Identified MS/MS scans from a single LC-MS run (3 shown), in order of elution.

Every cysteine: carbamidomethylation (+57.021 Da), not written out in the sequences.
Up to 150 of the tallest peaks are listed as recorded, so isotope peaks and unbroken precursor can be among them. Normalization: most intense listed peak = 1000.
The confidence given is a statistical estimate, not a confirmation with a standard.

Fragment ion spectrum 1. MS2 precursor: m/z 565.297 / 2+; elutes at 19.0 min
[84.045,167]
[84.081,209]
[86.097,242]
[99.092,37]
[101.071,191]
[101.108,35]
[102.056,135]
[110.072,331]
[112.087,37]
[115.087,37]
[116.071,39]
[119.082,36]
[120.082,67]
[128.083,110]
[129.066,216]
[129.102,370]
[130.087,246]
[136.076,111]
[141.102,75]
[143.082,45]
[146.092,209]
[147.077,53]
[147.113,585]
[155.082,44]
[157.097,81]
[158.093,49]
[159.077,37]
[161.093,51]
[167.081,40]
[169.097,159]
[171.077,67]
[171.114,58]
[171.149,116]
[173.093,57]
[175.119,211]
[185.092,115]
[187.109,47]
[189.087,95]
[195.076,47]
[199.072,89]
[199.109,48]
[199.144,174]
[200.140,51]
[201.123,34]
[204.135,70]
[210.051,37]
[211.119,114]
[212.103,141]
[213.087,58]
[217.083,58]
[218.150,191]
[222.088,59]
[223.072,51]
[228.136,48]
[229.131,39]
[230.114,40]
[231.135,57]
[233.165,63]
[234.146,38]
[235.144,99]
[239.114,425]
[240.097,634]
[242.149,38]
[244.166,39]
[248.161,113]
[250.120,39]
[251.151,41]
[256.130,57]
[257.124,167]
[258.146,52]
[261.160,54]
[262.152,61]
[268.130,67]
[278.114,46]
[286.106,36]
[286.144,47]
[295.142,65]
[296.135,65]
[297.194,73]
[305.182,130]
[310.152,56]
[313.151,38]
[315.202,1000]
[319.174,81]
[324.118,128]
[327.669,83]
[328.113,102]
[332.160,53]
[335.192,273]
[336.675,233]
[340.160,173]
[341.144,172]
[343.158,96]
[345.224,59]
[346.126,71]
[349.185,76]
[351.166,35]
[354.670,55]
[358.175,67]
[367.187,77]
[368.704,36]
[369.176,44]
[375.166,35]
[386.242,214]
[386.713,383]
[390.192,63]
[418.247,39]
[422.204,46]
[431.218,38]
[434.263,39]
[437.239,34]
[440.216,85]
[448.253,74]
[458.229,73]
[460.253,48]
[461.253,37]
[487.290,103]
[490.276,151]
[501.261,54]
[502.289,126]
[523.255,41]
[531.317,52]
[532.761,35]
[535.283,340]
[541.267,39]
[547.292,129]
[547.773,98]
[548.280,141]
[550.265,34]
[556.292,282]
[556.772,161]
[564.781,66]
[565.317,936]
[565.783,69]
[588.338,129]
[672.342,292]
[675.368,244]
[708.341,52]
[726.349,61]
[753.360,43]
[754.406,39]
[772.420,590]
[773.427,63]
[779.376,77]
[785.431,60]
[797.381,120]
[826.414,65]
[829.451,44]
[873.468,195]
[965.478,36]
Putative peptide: QQTPSTTAPAK
ID confidence: 99%
Could also be: none close
Modifications: none
Theoretical neutral mass: 1128.5775 Da
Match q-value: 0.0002
From protein: Nuclear Pore complex Protein (npp-9, Q86G90)
Position in protein: 646-656
Taxon: Caenorhabditis elegans
Assignments: 84.045 immonium Q-NH3, 84.081 immonium K-NH3, 101.071 a1, 101.108 immonium K, 129.102 y1-H2O, 130.087 y1-NH3, 141.102 AP-CO internal, 147.113 y1, 155.082 TA-H2O internal, 157.097 PS-CO internal, 161.093 ST-CO internal, 167.081 PS-H2O internal, 169.097 AP internal, 171.077 ST-H2O internal, 171.114 TP-CO internal, 173.093 TA internal, 185.092 PS internal, 189.087 ST internal, 199.109 TP internal, 200.140 y2-H2O, 201.123 y2-NH3, 212.103 QT-H2O internal, 218.150 y2, 229.131 a2, 230.114 QT internal, 235.144 y5-H2O++, 239.114 b2-H2O, 240.097 b2-NH3, 257.124 b2, 297.194 y3-H2O, 315.202 y3, 340.160 b3-H2O, 341.144 b3-NH3, 358.175 b3, 386.242 y4, 386.713 y8++, 437.239 y9++, 487.290 y5, 556.292 prec-H2O++, 588.338 y6, 675.368 y7, 754.406 y8-H2O, 772.420 y8, 773.427 y8 isotope, 797.381 b8-H2O, 873.468 y9, 965.478 b10-H2O
Apparently also in the isolation window: ESELHSVSSR [z=2] - 175.119 y1, 217.083 b2, 262.152 y2, 346.126 b3, 349.185 y3, 448.253 y4, 535.283 y5, 672.342 y6, 785.431 y7

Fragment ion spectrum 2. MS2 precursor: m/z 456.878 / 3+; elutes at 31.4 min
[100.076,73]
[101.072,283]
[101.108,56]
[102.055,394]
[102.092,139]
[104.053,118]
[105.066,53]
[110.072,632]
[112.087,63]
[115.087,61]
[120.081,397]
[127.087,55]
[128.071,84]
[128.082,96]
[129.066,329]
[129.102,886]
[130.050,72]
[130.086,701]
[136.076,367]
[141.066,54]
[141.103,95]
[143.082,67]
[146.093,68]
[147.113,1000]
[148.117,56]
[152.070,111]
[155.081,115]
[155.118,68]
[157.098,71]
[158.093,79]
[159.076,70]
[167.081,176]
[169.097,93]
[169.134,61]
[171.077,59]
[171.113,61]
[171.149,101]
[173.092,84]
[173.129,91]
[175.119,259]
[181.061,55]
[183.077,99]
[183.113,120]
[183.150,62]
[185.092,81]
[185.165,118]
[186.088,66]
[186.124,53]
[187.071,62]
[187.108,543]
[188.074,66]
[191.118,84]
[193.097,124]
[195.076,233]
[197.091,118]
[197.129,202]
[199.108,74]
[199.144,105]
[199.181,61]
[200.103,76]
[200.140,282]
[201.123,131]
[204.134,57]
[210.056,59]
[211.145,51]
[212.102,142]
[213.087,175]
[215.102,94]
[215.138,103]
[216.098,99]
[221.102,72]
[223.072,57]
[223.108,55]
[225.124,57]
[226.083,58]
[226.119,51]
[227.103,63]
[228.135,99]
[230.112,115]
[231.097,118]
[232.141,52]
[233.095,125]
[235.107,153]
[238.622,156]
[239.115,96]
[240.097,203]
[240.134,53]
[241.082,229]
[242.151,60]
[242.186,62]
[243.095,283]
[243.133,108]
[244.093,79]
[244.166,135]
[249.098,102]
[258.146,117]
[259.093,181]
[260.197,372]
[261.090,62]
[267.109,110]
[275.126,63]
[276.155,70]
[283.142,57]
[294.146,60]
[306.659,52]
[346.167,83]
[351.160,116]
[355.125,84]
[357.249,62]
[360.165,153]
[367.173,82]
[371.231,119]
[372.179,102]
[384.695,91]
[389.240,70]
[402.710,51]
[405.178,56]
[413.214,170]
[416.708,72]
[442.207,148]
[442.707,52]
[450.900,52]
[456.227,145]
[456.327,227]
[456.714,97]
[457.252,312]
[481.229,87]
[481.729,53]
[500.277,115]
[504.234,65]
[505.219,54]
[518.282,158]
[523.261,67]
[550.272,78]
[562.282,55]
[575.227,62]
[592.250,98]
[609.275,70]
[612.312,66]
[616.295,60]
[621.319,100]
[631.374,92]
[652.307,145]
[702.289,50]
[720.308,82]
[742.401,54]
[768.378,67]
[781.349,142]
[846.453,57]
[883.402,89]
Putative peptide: EENIDFAHHEK
ID confidence: 99%
Could also be: none close
Modifications: none
Theoretical neutral mass: 1367.6106 Da
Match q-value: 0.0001
From protein: SSD domain-containing protein (ptr-4, Q95YD0)
Position in protein: 542-552
Taxon: Caenorhabditis elegans
Assignments: 101.108 immonium K, 102.055 a1, 110.072 immonium H, 120.081 immonium F, 129.102 y1-H2O, 130.086 y1-NH3, 147.113 y1, 148.117 y1 isotope, 231.097 a2, 241.082 b2-H2O, 258.146 y2-H2O, 259.093 b2, 276.155 y2, 355.125 b3-H2O, 384.695 y6++, 413.214 y3, 442.207 y7++, 442.707 y7++ isotope, 550.272 y4, 621.319 y5, 768.378 y6, 883.402 y7

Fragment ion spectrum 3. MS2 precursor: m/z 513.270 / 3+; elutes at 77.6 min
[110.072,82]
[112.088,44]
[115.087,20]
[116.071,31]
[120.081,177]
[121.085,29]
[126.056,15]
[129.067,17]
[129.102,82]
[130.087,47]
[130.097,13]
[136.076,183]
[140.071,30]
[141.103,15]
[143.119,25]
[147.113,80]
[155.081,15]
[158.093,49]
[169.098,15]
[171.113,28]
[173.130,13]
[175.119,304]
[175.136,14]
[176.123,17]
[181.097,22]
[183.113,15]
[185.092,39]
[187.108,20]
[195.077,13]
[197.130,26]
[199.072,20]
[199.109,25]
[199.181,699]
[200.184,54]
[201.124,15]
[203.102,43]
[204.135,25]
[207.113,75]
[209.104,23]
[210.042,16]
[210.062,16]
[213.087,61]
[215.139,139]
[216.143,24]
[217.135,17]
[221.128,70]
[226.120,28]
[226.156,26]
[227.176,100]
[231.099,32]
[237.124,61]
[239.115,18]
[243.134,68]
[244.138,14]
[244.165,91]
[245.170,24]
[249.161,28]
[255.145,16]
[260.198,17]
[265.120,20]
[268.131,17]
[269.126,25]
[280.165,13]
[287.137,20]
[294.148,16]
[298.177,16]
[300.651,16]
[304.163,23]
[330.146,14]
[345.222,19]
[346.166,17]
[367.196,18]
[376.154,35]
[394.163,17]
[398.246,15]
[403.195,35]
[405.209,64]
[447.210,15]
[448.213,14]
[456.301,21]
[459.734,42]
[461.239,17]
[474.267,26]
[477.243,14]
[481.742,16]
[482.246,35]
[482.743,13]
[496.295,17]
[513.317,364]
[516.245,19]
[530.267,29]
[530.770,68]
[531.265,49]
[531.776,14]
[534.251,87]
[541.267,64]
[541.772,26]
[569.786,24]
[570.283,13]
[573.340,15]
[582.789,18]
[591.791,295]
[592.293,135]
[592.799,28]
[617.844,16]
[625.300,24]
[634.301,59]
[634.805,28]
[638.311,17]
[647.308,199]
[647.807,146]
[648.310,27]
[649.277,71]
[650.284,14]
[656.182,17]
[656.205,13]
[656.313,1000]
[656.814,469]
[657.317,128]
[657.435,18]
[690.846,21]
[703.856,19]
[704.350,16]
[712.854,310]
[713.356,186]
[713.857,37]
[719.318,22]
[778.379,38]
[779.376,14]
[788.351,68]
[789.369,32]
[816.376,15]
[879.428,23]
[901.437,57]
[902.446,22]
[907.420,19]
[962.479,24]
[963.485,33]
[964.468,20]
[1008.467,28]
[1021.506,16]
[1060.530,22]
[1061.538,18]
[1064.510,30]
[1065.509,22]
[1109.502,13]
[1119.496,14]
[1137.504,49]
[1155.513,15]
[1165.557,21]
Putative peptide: LIETYIRDETER
ID confidence: 99%
Could also be: none close
Modifications: none
Theoretical neutral mass: 1536.7784 Da
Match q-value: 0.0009
From protein: Ribonucleoside-diphosphate reductase small chain (rnr-2, P42170)
Position in protein: 171-182
Taxon: Caenorhabditis elegans
Assignments: 112.088 immonium R-NH3, 136.076 immonium Y, 158.093 y1-NH3, 175.119 y1, 176.123 y1 isotope, 199.181 a2, 200.184 a2 isotope, 203.102 ET-CO internal, 213.087 ET-H2O internal, 215.139 IE-CO internal, 216.143 IE-CO internal isotope, 227.176 b2, 231.099 ET internal, 237.124 TY-CO internal, 243.134 IE internal, 244.138 IE internal isotope, 265.120 TY internal, 287.137 y2-NH3, 304.163 y2, 394.163 ETY internal, 403.195 y6++, 405.209 y3, 459.734 y7++, 516.245 y4-H2O, 534.251 y4, 541.267 y8++, 541.772 y8++ isotope, 582.789 y9-H2O++, 591.791 y9++, 592.293 y9++ isotope, 592.799 y9++ 2nd isotope, 647.308 y10-H2O++, 647.807 y10-H2O++ isotope, 648.310 y10-H2O++ 2nd isotope, 649.277 y5, 650.284 y5 isotope, 656.313 y10++, 656.814 y10++ isotope, 657.317 y10++ 2nd isotope, 703.856 y11-H2O++, 712.854 y11++, 713.356 y11++ isotope, 713.857 y11++ 2nd isotope, 788.351 y6-NH3, 901.437 y7-NH3, 902.446 y7-NH3 isotope, 1064.510 y8-NH3, 1065.509 y8-NH3 isotope, 1165.557 y9-NH3

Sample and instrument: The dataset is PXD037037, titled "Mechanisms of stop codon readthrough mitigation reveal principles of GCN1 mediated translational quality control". Species listed for the study: Caenorhabditis elegans and Homo sapiens. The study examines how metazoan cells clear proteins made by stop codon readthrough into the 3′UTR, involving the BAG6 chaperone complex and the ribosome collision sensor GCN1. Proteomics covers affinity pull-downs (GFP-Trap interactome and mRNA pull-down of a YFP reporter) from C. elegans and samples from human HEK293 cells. Proteins were subjected to digestion with trypsin. Instrument: Q Exactive HF; fragmentation: HCD.